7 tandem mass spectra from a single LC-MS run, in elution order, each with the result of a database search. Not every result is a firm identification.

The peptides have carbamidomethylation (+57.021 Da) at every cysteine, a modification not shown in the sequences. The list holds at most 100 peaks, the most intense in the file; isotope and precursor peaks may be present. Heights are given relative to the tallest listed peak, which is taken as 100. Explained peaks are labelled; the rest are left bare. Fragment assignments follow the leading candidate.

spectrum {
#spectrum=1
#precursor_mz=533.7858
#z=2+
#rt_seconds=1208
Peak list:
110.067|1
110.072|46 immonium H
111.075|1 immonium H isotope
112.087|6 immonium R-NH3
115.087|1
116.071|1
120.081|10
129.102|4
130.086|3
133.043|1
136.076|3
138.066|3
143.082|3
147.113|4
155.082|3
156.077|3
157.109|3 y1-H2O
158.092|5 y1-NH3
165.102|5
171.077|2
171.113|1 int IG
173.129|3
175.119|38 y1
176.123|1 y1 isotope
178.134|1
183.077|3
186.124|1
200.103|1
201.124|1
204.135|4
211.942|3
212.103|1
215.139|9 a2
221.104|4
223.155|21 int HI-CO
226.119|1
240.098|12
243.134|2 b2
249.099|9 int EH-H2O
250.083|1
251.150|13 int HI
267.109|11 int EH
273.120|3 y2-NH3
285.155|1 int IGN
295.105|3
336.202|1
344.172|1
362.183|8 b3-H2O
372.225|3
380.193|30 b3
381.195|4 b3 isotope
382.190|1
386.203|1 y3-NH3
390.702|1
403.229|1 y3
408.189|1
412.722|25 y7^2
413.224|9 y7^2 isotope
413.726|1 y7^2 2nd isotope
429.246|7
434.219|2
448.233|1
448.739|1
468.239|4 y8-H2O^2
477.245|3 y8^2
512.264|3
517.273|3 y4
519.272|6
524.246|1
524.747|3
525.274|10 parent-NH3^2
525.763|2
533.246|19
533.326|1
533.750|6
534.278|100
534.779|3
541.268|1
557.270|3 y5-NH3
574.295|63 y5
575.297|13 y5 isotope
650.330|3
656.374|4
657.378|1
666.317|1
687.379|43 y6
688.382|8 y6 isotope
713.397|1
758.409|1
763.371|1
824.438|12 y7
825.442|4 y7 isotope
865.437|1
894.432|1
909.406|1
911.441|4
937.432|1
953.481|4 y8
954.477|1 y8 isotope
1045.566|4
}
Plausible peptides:
#1 IEHIGNLDR (0.99)
Molecular formula: C45H75N15O15
Cleavage: one end was not made by the enzyme

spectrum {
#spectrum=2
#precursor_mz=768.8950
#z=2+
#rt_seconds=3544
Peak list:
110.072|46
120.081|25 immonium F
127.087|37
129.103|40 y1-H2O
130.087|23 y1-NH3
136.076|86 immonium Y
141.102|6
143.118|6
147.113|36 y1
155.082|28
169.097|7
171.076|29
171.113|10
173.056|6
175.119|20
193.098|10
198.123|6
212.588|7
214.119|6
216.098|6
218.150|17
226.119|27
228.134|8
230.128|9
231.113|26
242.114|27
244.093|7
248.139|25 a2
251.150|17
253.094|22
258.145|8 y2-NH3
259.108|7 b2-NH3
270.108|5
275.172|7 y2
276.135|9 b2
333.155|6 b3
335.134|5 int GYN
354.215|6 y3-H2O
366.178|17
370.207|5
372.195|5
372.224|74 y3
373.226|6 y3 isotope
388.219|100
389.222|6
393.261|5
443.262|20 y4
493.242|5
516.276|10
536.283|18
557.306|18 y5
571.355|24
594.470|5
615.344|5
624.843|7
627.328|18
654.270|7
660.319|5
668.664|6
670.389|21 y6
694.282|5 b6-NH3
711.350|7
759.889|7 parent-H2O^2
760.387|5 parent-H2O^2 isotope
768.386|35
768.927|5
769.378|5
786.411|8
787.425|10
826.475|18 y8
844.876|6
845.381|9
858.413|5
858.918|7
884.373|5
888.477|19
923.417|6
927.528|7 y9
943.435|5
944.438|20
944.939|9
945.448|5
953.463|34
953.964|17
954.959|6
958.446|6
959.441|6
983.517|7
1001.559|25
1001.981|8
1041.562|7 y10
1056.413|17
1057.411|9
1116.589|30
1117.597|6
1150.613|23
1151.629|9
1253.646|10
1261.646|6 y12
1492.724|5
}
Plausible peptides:
#1 QFGYNTGVINAPQK (0.99)
Molecular formula: C69H105N19O21
Cleavage: one end was not made by the enzyme

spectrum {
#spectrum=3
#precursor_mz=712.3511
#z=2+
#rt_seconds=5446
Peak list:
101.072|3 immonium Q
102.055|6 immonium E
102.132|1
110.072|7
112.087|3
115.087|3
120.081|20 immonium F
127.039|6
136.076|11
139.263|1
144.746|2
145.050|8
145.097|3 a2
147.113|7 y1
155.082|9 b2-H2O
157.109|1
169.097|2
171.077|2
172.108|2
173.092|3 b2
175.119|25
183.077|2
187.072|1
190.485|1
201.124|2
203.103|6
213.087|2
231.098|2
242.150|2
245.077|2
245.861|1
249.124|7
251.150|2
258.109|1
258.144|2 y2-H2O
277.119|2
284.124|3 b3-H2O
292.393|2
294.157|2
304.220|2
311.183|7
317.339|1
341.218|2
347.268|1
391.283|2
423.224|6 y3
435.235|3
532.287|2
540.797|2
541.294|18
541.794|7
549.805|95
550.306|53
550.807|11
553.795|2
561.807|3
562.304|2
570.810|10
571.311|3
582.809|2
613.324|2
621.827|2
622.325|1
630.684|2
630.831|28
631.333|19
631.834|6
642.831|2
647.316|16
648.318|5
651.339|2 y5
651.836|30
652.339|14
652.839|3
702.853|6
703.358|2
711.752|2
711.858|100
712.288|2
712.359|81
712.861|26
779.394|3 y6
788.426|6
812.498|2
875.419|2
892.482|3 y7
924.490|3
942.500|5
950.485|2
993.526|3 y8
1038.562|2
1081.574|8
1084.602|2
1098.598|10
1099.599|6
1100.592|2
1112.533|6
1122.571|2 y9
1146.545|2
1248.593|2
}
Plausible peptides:
#1 ATEETLQEVFEK (0.90)
Molecular formula: C62H98N14O24
Cleavage: one end was not made by the enzyme

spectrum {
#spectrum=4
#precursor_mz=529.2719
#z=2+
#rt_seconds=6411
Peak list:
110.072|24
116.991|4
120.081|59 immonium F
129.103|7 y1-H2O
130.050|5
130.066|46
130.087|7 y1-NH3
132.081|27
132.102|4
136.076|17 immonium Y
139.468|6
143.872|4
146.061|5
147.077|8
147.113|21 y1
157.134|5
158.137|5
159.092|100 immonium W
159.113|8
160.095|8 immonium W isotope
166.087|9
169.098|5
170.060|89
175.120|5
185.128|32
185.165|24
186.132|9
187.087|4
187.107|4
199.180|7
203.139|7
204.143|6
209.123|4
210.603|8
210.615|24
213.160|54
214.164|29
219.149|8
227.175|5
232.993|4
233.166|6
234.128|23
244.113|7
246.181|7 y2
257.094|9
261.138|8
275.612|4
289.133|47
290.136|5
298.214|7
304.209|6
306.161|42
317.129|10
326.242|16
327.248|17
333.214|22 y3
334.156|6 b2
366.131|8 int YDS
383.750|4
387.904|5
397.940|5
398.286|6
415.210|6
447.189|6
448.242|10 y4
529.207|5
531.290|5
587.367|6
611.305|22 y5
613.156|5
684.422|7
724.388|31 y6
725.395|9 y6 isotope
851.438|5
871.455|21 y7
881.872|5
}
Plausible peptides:
#1 WFIYDSVK (0.99)
Molecular formula: C53H72N10O13
Cleavage: one end was not made by the enzyme

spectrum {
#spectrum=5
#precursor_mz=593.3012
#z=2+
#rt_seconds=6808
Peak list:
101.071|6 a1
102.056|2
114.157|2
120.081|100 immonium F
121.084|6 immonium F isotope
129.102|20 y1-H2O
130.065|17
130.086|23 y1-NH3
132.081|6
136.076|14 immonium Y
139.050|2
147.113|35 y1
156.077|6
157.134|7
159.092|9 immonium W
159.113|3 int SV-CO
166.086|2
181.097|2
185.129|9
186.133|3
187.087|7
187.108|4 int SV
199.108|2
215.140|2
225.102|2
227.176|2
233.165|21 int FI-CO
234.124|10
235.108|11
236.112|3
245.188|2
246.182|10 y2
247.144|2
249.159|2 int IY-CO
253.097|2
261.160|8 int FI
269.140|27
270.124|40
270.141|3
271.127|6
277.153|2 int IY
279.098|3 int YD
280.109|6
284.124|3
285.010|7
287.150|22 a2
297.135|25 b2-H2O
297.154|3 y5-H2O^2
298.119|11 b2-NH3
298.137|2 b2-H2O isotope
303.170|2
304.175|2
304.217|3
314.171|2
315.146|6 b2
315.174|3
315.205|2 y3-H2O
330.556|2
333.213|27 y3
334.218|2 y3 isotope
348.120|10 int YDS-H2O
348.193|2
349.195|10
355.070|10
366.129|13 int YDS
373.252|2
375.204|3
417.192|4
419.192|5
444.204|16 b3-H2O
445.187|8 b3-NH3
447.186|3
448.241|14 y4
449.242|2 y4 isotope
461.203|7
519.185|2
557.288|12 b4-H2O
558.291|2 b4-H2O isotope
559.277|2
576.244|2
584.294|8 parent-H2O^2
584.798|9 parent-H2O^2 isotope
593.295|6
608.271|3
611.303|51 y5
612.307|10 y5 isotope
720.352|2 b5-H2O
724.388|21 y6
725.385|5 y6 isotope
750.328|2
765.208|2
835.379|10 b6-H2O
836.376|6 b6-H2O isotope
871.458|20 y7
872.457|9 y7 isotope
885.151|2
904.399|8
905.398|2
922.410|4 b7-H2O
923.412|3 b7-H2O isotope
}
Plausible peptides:
#1 QWFIYDSVK (0.99)
Molecular formula: C58H80N12O15
Cleavage: one end was not made by the enzyme

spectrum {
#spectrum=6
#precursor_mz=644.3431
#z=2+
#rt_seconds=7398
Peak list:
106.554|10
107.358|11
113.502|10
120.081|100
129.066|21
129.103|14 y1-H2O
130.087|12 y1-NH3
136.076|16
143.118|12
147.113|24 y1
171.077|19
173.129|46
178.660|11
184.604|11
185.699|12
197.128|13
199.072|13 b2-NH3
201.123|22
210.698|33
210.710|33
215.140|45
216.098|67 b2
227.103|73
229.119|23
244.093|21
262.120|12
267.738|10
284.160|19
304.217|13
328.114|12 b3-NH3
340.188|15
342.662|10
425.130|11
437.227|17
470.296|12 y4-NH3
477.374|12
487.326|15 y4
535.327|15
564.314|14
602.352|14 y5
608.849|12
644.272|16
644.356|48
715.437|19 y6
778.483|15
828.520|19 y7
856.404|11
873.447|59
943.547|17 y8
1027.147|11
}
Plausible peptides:
#1 TNEDLLDQLVK (0.99)
Molecular formula: C55H94N14O21
Cleavage: one end was not made by the enzyme

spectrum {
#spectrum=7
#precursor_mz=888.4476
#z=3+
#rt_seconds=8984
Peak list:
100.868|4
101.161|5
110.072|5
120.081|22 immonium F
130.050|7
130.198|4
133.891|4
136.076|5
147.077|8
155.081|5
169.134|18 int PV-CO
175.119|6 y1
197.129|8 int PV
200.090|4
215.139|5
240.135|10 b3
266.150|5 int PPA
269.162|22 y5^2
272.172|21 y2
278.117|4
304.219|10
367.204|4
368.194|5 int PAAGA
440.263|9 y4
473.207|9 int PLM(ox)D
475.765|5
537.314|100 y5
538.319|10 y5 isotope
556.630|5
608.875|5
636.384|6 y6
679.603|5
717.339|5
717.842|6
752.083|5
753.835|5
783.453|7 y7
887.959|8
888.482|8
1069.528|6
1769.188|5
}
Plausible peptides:
#1 AAPVPTAPAAGAPLM(ox)DFGNDFVPPAPR (0.40)
#2 AAPVPTAP(ox)AAGAPLMDFGNDFVPPAPR (0.15)
#3 AAPVPTAPAAGAP(ox)LMDFGNDFVPPAPR (0.15)
#4 AAPVP(ox)TAPAAGAPLMDFGNDFVPPAPR (0.15)
#5 none of these (0.15)

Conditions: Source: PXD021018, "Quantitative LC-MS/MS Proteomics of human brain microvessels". The biological material was derived from Homo sapiens. Brain microvessel protein solubilised with sodium deoxycholate, FASP digestion with Lys-C and trypsin, C18 desalting; 180 min reversed-phase gradient on UltiMate 3000 nanoLC coupled to Q Exactive HF, positive mode data-dependent acquisition. Recorded for this sample: material: brain microvessels; extract: tryptic peptides (FASP). The protease used was trypsin. The instrument was Q Exactive HF, and the fragmentation method was HCD.